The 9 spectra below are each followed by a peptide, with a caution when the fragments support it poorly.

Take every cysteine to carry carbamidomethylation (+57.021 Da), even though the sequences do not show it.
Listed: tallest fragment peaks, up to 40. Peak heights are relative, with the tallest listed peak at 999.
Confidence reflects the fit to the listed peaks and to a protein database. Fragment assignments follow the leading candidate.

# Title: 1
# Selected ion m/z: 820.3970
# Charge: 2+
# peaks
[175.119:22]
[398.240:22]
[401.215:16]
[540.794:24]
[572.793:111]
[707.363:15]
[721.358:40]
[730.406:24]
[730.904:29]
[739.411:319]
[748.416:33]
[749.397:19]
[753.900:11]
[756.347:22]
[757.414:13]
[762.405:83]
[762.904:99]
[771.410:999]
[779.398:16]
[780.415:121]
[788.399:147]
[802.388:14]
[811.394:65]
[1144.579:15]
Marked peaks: no assignments
First choice: no confident match

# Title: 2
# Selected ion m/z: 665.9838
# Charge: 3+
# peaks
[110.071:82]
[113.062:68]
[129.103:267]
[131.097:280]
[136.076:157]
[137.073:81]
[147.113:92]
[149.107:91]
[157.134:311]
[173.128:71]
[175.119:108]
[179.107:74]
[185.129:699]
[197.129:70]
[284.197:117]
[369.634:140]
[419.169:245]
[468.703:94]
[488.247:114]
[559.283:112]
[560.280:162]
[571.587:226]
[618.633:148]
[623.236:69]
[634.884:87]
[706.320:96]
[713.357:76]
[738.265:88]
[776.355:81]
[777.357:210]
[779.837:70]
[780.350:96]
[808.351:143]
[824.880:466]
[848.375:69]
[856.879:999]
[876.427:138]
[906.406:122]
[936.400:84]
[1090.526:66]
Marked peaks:
175.119,y1 +R
488.247,y4 +SPE
559.283,y5 +A
706.320,y6 +M[Oxidation]
777.357,y7 +A
876.427,y8 +V
1090.526,y10 +DV
779.837,y15^2
808.351,y16^2 +G
856.879,y17^2 +P
571.587,y17^3
185.129,b2 +AL
284.197,b3 +V
713.357,y7-CH4SO
776.355,y16-CH4SO^2
824.880,y17-CH4SO^2
157.134,a2
197.129,VP internal
110.071,H immonium
780.350,y15^2 iso1
First choice: ALVPGCGGGHDVVAM[Oxidation]ASPER, 99%
Error: -0.3 ppm
Matched intensity: 63%
Residues whose order the peaks leave open: A1-L2, C6-H10, D11-V12, S17-E19

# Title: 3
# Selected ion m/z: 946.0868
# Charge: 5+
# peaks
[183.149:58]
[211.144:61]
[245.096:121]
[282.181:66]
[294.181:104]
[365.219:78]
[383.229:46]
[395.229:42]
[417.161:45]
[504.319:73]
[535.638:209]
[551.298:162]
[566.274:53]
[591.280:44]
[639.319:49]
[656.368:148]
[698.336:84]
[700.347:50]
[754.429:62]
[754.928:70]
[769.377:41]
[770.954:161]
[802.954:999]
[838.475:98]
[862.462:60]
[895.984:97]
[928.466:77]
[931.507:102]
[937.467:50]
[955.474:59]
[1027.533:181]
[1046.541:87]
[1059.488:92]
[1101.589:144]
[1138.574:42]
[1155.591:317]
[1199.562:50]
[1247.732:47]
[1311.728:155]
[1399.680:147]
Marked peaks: no assignments
First choice: unidentified

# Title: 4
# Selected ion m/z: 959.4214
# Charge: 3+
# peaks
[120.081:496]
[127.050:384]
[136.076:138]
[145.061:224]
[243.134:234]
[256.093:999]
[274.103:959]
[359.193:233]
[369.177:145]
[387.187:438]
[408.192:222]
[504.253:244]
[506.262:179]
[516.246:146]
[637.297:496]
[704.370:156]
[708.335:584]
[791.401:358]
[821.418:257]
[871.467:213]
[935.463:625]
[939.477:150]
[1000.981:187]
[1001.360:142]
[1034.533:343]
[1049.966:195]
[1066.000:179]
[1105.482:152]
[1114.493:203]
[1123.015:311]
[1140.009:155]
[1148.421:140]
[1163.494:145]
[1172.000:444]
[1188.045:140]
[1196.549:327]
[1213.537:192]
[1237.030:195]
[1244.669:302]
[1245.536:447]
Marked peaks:
408.192,y3 +NM[Oxidation]K
637.297,y5 +TQ
708.335,y6 +A
821.418,y7 +L
935.463,y8 +N
1034.533,y9 +V
1244.669,y11 +PI
1049.966,y18^2
1114.493,y19^2 +E
1172.000,y20^2 +D
1245.536,y21^2 +F
145.061,b2 +GS
274.103,b3 +E
387.187,b4 +L
871.467,y8-CH4SO
1000.981,y18-H3PO4^2
1105.482,y19-H2O^2
1123.015,y20-H3PO4^2
1140.009,y20-CH4SO^2
1196.549,y21-H3PO4^2
1213.537,y21-CH4SO^2
1237.030,y21-NH3^2
127.050,b2-H2O
256.093,b3-H2O
369.177,b4-H2O
516.246,b5-H2O
359.193,a4
243.134,EL internal
120.081,F immonium
First choice: GSELFDESNSDHFS[Phospho]PIVNLATQNM[Oxidation]K, 85% or GSELFDESNS[Phospho]DHFSPIVNLATQNM[Oxidation]K, 5% or GSELFDES[Phospho]NSDHFSPIVNLATQNM[Oxidation]K, 5%
These differ only in where the modification sits.
Error: +1.8 ppm
Matched intensity: 84%
Residues whose order the peaks leave open: G1-S2, S8-S14, P15-I16, T21-Q22, N23-K25

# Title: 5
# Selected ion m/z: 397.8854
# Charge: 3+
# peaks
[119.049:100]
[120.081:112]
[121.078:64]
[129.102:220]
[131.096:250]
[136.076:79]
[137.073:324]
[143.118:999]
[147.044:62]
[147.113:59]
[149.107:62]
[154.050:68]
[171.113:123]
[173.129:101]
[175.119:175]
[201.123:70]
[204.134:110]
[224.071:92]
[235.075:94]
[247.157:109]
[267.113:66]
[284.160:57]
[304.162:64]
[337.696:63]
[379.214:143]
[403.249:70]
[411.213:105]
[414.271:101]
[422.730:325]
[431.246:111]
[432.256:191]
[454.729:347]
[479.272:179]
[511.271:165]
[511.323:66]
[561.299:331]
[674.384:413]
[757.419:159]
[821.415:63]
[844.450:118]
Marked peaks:
175.119,y1 +R
304.162,y2 +E
432.256,y3 +K
561.299,y4 +E
674.384,y5 +I
337.696,y5^2
821.415,y6 +M[Oxidation]
411.213,y6^2
454.729,y7^2 +S
511.271,y8^2 +L
171.113,b2 +GL
757.419,y6-CH4SO
379.214,y6-CH4SO^2
844.450,y7-CH4SO
422.730,y7-CH4SO^2
479.272,y8-CH4SO^2
143.118,a2
173.129,LS-CO internal
201.123,LS internal
235.075,SM[Oxidation] internal
First choice: GLLSM[Oxidation]IEKER, 99%
Error: +1.2 ppm
Matched intensity: 66%
Residues whose order the peaks leave open: G1-L2

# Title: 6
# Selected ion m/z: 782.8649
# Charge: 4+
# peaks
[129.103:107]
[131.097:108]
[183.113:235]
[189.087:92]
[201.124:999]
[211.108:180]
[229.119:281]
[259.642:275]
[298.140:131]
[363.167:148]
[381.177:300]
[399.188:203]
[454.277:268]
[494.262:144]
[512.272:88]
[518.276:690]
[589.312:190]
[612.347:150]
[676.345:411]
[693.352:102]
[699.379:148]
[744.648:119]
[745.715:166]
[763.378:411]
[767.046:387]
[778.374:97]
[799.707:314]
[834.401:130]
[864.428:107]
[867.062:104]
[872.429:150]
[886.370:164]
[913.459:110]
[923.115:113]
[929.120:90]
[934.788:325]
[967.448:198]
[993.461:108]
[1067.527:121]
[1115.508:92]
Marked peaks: no assignments
First choice: no confident match

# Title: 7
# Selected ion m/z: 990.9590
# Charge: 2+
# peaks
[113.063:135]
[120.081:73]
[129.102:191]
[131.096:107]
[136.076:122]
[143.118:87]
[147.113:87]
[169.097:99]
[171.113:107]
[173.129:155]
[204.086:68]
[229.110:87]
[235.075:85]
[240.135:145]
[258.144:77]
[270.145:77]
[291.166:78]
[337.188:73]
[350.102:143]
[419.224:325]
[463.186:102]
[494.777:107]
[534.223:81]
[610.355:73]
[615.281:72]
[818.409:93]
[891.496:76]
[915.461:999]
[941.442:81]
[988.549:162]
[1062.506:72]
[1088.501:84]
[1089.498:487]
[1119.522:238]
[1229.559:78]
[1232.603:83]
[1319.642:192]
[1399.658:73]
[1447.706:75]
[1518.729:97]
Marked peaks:
147.113,y1 +K
818.409,y8
915.461,y9 +P
1062.506,y10 +M[Oxidation]
1119.522,y11 +G
1232.603,y12 +L
1319.642,y13 +S
1447.706,y14 +Q
1518.729,y15 +A
235.075,b2 +M[Oxidation]S
350.102,b3 +D
463.186,b4 +L
534.223,b5 +A
129.102,y1-H2O
143.118,LG-CO internal
171.113,LG internal
240.135,SLG-H2O internal
258.144,SLG internal
First choice: M[Oxidation]SDLAQSLGM[Oxidation]PPGLSEGMK, 99%
Error: +1.6 ppm
Matched intensity: 52%
Residues whose order the peaks leave open: M1-S2, P12-M18

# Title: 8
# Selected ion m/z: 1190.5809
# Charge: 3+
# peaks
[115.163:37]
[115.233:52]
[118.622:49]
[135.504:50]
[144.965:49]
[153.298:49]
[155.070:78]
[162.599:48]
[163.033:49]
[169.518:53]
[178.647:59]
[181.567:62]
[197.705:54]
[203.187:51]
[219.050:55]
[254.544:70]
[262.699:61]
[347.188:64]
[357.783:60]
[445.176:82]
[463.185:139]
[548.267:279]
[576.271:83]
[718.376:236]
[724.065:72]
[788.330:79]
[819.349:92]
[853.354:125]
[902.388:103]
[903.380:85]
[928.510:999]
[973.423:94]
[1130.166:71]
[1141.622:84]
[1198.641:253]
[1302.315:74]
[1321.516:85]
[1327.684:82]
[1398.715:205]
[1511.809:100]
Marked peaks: no assignments
First choice: no reliable match

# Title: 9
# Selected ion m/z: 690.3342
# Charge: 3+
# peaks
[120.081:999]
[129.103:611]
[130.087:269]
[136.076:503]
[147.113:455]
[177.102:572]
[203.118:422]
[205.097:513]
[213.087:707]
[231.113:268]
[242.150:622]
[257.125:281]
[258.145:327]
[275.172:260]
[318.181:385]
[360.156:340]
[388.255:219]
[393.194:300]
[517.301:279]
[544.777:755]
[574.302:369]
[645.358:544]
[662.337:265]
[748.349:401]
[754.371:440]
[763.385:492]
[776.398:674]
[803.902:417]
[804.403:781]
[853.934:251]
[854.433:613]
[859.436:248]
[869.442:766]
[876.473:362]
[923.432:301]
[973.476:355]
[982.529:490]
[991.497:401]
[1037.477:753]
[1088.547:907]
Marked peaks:
147.113,y1 +K
275.172,y2 +Q
388.255,y3 +I
517.301,y4 +E
645.358,y5 +Q
776.398,y6 +M
923.432,y7 +M[Oxidation]
1037.477,y8 +N
748.349,y12^2
205.097,b2 +GF
318.181,b3 +L
574.302,b5 +QQ
129.103,y1-H2O
130.087,y1-NH3
258.145,y2-NH3
859.436,y7-CH4SO
973.476,y8-CH4SO
177.102,a2
360.156,PDF internal
120.081,F immonium
First choice: GFLQQPDFVNM[Oxidation]MQEIQK, 95%
Error: +2.4 ppm
Matched intensity: 47%
Residues whose order the peaks leave open: G1-F2, P6-V9

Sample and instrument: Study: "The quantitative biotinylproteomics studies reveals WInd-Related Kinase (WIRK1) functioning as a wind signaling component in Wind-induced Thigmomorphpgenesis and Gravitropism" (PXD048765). The sample comes from Arabidopsis thaliana. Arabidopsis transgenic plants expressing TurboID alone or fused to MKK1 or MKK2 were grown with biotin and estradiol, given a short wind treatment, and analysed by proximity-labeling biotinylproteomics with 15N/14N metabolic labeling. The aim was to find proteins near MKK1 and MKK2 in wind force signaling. The mass spectrometer used for acquisition was Orbitrap Fusion Lumos.